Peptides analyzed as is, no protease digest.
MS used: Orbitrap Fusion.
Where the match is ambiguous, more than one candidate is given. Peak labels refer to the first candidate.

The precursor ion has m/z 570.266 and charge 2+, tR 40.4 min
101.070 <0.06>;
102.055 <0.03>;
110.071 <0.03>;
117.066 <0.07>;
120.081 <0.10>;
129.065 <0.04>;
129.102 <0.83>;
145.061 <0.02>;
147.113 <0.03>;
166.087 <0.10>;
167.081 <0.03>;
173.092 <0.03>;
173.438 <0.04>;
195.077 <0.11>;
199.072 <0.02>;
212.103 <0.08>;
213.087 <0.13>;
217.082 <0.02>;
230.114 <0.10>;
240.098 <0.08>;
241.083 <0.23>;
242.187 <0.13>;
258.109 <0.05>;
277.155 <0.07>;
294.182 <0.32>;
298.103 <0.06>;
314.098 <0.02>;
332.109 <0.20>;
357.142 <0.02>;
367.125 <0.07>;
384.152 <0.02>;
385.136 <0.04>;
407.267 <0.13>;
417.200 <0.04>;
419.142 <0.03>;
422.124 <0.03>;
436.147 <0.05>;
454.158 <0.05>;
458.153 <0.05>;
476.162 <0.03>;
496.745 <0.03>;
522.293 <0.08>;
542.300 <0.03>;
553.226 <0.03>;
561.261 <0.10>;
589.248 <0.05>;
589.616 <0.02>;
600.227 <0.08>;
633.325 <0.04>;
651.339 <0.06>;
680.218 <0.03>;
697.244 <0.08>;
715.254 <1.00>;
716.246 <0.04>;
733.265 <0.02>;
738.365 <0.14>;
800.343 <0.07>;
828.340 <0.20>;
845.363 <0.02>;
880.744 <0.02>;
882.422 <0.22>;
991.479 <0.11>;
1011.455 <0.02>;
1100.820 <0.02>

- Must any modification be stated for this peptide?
  Negative.

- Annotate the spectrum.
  {"a1": 101.070, "E immonium": 102.055, "internal GS-CO": 117.066, "F immonium": 120.081, "internal GS": 145.061, "y1": 166.087, "internal SE-H2O": 199.072, "internal SE": 217.082, "a2": 230.114, "b2-H2O": 240.098, "b2-NH3": 241.083, "internal LK": 242.187, "b2": 258.109, "y2-NH3": 277.155, "y2": 294.182, "b3-NH3": 298.103, "internal SED-H2O": 314.098, "internal SED": 332.109, "b4-H2O": 384.152, "b4-NH3": 385.136, "y3": 407.267, "internal SSED": 419.142, "y4": 522.293, "parent-H2O 2+": 561.261, "b6-H2O": 600.227, "y5-H2O": 633.325, "y5": 651.339, "b7-H2O": 715.254, "b7": 733.265, "y6": 738.365, "b8-H2O": 828.340, "y8": 882.422, "y9": 1011.455}

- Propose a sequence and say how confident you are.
  QEGSSEDLKF
Match probability: 0.99

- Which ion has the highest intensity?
  The identity of the m/z 715.254 peak is b7-H2O: the first 7 residues (QEGSSED), charge 1+ after loss of water.

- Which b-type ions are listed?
  b2 and b7.